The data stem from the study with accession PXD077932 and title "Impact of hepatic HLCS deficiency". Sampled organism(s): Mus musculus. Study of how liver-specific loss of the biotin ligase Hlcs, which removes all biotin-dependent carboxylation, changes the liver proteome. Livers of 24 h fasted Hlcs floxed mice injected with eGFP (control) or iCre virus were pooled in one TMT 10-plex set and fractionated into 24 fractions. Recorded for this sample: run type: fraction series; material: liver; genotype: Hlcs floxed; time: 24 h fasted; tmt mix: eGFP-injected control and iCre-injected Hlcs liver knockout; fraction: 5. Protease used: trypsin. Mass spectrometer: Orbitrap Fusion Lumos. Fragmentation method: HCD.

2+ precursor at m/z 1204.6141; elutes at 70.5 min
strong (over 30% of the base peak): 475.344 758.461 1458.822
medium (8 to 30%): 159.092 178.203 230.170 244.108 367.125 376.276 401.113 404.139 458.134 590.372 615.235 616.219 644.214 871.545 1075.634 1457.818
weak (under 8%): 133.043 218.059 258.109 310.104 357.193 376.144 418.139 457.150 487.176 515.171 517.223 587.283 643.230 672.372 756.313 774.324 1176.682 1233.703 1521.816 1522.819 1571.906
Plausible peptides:
- QEC[Carbamidomethyl]GWLLPTM[Oxidation]TGFLPADVK[TMT6plex] - 95%
Monoisotopic mass: 2407.2119 Da; Precursor error: +0.7 ppm; Matched intensity: 83%; Cleavages seen: 11 of 18; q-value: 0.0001; From protein: Carboxylesterase 1F (Ces1f, Q91WU0); Precursor neutral mass: 2407.214 Da; Stretches of unproven order: Q1-E2, G4-L6, P8-M10, G12-F13, P15-A16
Peaks accounted for:
  133.043 imm(C(cam))
  159.092 imm(W)
  218.059 int C[Carbamidomethyl]G
  230.170 whole tag
  244.108 int GW
  258.109 b2
  357.193 int GWL
  376.276 y1
  401.113 b3-NH3
  404.139 int C[Carbamidomethyl]GW
  418.139 b3
  457.150 b4-H2O
  458.134 b4-NH3
  475.344 y2
  517.223 int C[Carbamidomethyl]GWL
  590.372 y3
  643.230 b5-H2O
  644.214 b5-NH3
  756.313 b6-H2O
  758.461 y5
  774.324 b6
  871.545 y6
  1075.634 y8
  1176.682 y9
  1457.818 y12-CH4SO
  1458.822 y12-CH4SO iso1
  1521.816 y12
  1522.819 y12 iso1